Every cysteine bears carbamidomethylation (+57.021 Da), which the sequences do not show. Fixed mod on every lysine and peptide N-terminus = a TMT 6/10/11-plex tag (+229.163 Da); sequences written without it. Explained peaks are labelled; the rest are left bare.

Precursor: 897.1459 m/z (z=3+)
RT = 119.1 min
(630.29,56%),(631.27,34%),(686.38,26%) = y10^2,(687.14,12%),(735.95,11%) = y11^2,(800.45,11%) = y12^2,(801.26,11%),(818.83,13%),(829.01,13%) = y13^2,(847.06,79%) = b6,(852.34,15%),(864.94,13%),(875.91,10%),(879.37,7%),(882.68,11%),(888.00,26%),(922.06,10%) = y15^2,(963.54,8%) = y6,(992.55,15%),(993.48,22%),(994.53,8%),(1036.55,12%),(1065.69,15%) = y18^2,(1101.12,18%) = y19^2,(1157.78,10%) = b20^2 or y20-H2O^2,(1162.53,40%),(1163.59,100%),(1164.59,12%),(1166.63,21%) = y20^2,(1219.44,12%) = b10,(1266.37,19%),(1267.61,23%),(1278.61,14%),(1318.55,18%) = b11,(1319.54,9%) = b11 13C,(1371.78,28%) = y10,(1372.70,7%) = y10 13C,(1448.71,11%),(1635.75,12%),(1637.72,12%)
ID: QMAGTEGEGEVPVLVTSENRK, probability 0.99
PTMs: only the fixed ones | Molecular formula: C108[13C]8H195N29[15N]2O39S | Calculated monoisotopic mass: 2688.4158 Da | Precursor mass error: +0.0 ppm | Share of listed intensity explained: 37% | Backbone bonds with an ion: 9 of 20 | Residues the ladder does not order: G4-E6, G7-E8, P12-V15, T16-K21

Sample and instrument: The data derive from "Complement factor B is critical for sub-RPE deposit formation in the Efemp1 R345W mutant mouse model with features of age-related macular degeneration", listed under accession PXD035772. The analysed material came from Mus musculus. The proteins underwent trypsin digestion. Fragmentation: CID; instrument: Orbitrap Fusion Lumos. Expect fragment mass errors of up to 0.5 m/z.